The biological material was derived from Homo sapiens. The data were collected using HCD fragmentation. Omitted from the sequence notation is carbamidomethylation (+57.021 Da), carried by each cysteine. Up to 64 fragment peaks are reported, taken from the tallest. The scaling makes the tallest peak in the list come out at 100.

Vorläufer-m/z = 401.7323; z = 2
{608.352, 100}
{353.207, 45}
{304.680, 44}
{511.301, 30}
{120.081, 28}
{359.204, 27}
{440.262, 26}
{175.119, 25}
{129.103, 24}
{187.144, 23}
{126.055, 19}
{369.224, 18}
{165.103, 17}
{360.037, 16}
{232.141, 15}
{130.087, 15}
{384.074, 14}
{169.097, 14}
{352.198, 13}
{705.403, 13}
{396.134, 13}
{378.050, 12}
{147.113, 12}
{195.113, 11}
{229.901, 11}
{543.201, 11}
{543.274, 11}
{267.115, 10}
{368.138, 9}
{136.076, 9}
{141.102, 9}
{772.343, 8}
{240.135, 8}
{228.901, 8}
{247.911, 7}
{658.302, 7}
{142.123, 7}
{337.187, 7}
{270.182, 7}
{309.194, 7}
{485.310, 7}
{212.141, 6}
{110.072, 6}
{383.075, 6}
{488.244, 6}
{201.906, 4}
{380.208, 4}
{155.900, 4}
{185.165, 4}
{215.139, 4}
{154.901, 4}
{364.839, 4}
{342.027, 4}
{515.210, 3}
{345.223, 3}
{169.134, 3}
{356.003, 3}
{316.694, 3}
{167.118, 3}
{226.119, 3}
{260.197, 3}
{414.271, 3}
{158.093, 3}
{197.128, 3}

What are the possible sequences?
PPPAAPPR
Certainty: confident, 99%
Could also be: none close

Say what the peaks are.
141.102 is int(PA-28), 158.093 is y1-17, 167.118 is a2, 169.097 is int(PA), 175.119 is y1, 195.113 is b2, 240.135 is int(PAA), 304.680 is y6^2+, 337.187 is int(PPAA), 352.198 is y3-17, 353.207 is y7^2+, 369.224 is y3, 440.262 is y4, 511.301 is y5, 608.352 is y6, 705.403 is y7

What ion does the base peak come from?
m/z 608.352: y6, the last 6 residues (PAAPPR), charge 1+.

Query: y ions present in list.
y1, y3, y4, y5, y6 and y7.